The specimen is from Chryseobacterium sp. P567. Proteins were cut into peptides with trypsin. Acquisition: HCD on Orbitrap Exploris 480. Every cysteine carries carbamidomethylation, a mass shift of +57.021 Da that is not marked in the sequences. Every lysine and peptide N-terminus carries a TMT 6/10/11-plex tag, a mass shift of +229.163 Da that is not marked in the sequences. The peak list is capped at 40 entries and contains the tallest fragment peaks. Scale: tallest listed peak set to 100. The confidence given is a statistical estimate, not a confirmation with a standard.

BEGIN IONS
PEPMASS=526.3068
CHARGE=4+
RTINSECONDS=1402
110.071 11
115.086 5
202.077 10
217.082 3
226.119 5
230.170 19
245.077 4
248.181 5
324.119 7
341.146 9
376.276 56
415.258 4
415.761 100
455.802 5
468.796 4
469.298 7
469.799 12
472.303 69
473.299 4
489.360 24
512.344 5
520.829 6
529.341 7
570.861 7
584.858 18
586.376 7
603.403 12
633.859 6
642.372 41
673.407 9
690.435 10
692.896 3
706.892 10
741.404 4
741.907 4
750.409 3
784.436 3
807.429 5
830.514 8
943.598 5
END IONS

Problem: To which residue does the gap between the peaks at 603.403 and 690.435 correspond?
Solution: A difference of 87.032 is observed; it matches serine (S), residue mass 87.032.

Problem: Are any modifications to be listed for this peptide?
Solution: None to report.

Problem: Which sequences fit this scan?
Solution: KQDLPQDESNLK
Probability correct: 99%
Other contenders: none

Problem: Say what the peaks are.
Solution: 217.082 is ES internal; 226.119 is PQ internal; 230.170 is cleaved tag; 245.077 is DE internal; 341.146 is PQD internal; 376.276 is y1; 415.761 is b3++; 472.303 is b4++; 489.360 is y2; 520.829 is b5++; 584.858 is b6++; 586.376 is y3-NH3; 603.403 is y3; 633.859 is b7-NH3++; 642.372 is b7++; 673.407 is y4-NH3; 690.435 is y4; 706.892 is b8++; 741.404 is b9-H2O++; 741.907 is b9-H2O++ 13C; 750.409 is b9++; 807.429 is b10++; 830.514 is b3; 943.598 is b4